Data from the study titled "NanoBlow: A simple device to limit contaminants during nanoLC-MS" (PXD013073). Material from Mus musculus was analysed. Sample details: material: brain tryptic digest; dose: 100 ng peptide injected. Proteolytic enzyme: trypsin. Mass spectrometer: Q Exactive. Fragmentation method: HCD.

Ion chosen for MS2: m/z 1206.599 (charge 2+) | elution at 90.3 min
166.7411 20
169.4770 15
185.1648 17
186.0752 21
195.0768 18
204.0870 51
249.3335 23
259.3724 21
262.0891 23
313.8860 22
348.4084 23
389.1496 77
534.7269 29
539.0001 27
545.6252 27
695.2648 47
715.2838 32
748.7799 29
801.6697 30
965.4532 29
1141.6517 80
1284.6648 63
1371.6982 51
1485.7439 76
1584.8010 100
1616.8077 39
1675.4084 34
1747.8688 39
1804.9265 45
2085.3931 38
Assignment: LC(cam)DLYYVNSPELELEELNAK
Estimated confidence: 90%
PTMs: carbamidomethylation on C2; Calculated mass: 2411.1566 Da; Bonds covered: 6 of 19; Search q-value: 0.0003; Protein match: [Pyruvate dehydrogenase (acetyl-transferring)] kinase isozyme 1, mitochondrial (Pdk1, Q8BFP9); Position in protein: 237-256; Organism: Mus musculus; Neutral mass: 2411.183 Da; Stretches of unproven order: L1-D3, L4-Y5, P10-K20
Peak assignments:
m/z 389.1496: b3
m/z 1284.6648: y11
m/z 1371.6982: y12
m/z 1485.7439: y13
m/z 1584.8010: y14
m/z 1747.8688: y15